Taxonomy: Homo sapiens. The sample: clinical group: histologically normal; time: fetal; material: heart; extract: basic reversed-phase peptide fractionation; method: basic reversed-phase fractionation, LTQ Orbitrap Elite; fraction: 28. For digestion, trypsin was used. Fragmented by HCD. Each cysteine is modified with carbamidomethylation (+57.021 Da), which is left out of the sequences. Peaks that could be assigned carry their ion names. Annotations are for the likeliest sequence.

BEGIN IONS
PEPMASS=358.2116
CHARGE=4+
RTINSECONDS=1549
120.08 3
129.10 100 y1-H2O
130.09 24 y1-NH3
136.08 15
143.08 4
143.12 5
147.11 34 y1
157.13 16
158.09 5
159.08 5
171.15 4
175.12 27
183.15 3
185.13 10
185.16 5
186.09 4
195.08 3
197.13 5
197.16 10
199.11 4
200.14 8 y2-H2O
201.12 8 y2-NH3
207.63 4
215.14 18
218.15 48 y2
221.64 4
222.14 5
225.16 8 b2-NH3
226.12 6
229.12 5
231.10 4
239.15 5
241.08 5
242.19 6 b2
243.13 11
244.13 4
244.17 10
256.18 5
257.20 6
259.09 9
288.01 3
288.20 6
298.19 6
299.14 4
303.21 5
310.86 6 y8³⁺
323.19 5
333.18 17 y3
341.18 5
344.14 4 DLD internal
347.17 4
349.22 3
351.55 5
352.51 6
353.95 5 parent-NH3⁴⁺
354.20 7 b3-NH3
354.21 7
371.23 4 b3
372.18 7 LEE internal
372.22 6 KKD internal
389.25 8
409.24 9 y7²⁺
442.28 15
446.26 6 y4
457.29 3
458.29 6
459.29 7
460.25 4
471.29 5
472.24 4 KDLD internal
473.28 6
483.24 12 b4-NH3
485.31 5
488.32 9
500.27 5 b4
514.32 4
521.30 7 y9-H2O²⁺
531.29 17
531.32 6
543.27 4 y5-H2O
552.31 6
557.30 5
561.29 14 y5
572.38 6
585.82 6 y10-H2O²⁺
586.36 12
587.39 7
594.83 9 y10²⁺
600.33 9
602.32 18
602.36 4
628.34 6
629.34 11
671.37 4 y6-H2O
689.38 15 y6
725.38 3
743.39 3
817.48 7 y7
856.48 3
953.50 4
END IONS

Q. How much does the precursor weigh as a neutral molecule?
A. A neutral mass of 1428.817 Da follows from (m/z − 1.00728) × 4.

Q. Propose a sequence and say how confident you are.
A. KLEEIKKDLDAK
Chance of being right: 99%

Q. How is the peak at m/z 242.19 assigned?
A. m/z 242.19 = b2; the first 2 residues (KL), charge 1+.

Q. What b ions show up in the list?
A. b2, b3 and b4.